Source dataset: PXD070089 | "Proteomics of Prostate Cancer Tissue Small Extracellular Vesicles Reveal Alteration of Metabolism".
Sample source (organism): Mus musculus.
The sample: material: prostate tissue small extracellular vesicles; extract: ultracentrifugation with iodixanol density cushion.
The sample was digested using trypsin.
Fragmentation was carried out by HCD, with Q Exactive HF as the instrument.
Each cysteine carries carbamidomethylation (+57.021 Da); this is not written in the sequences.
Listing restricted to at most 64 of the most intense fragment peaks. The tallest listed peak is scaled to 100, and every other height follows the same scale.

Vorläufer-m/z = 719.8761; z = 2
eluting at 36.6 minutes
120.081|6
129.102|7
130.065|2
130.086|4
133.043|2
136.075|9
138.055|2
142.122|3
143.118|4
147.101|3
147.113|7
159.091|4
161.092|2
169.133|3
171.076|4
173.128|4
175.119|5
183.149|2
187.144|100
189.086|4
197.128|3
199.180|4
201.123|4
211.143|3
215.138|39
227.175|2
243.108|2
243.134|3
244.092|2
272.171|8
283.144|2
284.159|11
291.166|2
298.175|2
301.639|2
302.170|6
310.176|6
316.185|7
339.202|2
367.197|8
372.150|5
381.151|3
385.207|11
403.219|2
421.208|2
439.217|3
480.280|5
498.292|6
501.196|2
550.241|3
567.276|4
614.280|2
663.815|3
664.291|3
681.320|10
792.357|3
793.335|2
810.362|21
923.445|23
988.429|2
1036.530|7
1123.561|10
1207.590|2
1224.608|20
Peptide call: TITSLIENQEYK (confident)
PTMs: none
Elemental formula: C63H103N15O23
Monoisotopic mass: 1437.7351 Da
Error: +1.8 ppm
Bond coverage: 10 of 11
Source protein: Titin (Ttn, A2ASS6)
Residues: 23606-23617
Organism: Mus musculus
Measured neutral mass: 1437.738 Da
Residues the ladder does not order: T1-I2
Peaks accounted for: 129.10 is y1-H2O; 130.09 is y1-NH3; 136.08 is immonium Y; 147.11 is y1; 161.09 is int(TS-CO); 171.08 is int(TS-H2O); 173.13 is int(SL-CO); 187.14 is a2; 189.09 is int(TS); 197.13 is b2-H2O; 199.18 is int(LI-CO); 201.12 is int(SL); 215.14 is b2; 227.18 is int(LI); 243.11 is int(NQ); 243.13 is int(IE); 244.09 is int(EN); 284.16 is int(ITS-H2O); 298.18 is b3-H2O; 302.17 is int(ITS); 310.18 is y2; 316.19 is b3; 372.15 is int(ENQ); 385.21 is b4-H2O; 403.22 is b4; 421.21 is y3-H2O; 439.22 is y3; 498.29 is b5-H2O; 501.20 is int(ENQE); 567.28 is y4; 664.29 is y5-NH3; 681.32 is y5; 792.36 is y6-H2O; 793.34 is y6-NH3; 810.36 is y6; 923.45 is y7; 1036.53 is y8; 1123.56 is y9; 1207.59 is y10-NH3; 1224.61 is y10